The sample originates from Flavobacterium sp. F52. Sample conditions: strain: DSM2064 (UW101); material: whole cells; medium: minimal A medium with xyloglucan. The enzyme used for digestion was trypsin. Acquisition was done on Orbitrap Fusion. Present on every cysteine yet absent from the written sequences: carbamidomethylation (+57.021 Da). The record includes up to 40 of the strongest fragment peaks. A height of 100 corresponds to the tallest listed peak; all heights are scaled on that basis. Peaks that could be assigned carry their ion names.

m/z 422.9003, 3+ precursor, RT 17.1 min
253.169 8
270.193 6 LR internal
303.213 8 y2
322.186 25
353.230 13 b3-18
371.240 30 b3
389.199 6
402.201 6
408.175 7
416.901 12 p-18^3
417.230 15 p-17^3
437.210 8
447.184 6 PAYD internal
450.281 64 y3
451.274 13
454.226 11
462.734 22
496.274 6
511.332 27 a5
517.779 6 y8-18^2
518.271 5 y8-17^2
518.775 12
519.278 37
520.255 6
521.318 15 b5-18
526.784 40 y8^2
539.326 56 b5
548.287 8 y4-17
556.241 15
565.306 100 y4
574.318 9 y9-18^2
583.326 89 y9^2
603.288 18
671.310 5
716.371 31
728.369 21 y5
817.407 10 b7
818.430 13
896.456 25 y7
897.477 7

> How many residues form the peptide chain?
It has 10 residues.

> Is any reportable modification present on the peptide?
Negative.

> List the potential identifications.
#1 TLRPAYDFRK	99%

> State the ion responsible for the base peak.
m/z 565.306 is labelled y4, which refers to the last 4 residues (DFRK), charge 1+.

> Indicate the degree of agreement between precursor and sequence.
Taking 422.9033 as the calculated m/z, the error equals -7.1 ppm.

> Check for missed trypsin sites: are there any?
After R9; 1 in total.